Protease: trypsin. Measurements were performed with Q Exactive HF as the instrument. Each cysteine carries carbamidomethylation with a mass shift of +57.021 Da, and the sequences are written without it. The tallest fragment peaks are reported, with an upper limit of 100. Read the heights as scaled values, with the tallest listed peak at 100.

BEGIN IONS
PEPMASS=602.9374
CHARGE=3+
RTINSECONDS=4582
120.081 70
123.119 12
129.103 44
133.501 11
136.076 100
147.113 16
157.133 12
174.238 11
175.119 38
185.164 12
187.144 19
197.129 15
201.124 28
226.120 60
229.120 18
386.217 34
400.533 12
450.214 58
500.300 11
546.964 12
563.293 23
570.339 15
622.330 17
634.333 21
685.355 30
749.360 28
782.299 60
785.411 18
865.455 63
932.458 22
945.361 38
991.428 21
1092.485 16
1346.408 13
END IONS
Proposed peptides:
  DIHDDEGYLDALGM(+15.99)AR: very high
Elemental formula: C75H115N21O29S
Theoretical neutral mass: 1805.7890 Da
Error: +0.7 ppm
Measured neutral mass: 1805.790 Da
Order not shown by the fragments: D1-I2, H3-G7, G13-A15
Ion assignments: 136.076 -> imm(Y) | 782.299 -> b7 | 450.214 -> y4 | 945.361 -> b8 | 175.119 -> y1 | 386.217 -> y4-CH4SO | 201.124 -> a2 | 749.360 -> y7 | 563.293 -> y5 | 634.333 -> y6 | 229.120 -> b2 | 570.339 -> y6-CH4SO